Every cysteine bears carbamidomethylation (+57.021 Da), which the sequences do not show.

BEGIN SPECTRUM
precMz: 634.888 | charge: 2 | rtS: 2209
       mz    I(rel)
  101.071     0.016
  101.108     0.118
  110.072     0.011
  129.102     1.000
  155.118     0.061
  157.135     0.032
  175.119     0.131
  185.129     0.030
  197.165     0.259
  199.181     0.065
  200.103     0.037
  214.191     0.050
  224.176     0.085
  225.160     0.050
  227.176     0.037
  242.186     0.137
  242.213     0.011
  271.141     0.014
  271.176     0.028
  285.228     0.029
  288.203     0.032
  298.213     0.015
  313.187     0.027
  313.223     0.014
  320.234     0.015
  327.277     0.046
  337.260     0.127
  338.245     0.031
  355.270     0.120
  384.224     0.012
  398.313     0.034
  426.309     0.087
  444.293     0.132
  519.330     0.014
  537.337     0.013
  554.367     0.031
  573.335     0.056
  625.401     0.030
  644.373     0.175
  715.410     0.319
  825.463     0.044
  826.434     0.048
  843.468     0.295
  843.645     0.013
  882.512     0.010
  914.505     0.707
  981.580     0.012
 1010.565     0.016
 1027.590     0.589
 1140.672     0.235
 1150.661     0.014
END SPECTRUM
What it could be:
1. KLIAQAAEGVLR | 99%
Modifications: none
Theoretical neutral mass: 1267.7612 Da
Explained intensity: 74%
Measured neutral mass: 1267.761 Da
Order not fixed by the main ion series: none
Matched peaks:
| m/z | ion |
|---|---|
| 101.07 | imm Q |
| 101.11 | a(1) |
| 157.14 | internal IA-CO |
| 175.12 | y(1) |
| 185.13 | internal IA |
| 199.18 | internal LI-CO |
| 200.10 | internal AQ |
| 214.19 | a(2) |
| 224.18 | b(2)-H2O |
| 225.16 | b(2)-NH3 |
| 227.18 | internal LI |
| 242.19 | b(2) |
| 271.14 | internal AQA |
| 271.18 | y(2)-NH3 |
| 288.20 | y(2) |
| 298.21 | internal LIA |
| 313.19 | internal IAQ |
| 327.28 | a(3) |
| 337.26 | b(3)-H2O |
| 338.25 | b(3)-NH3 |
| 355.27 | b(3) |
| 384.22 | internal IAQA |
| 398.31 | a(4) |
| 426.31 | b(4) |
| 444.29 | y(4) |
| 537.34 | b(5)-NH3 |
| 554.37 | b(5) |
| 573.34 | y(5) |
| 625.40 | b(6) |
| 644.37 | y(6) |
| 715.41 | y(7) |
| 825.46 | y(8)-H2O |
| 826.43 | y(8)-NH3 |
| 843.47 | y(8) |
| 882.51 | b(9) |
| 914.51 | y(9) |
| 981.58 | b(10) |
| 1010.57 | y(10)-NH3 |
| 1027.59 | y(10) |
| 1140.67 | y(11) |

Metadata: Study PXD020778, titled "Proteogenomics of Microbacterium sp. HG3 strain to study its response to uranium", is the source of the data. The sample originates from Microbacterium sp. The sample: strain: HG3. The digestion used trypsin. Tandem mass spectra were obtained on Q Exactive HF.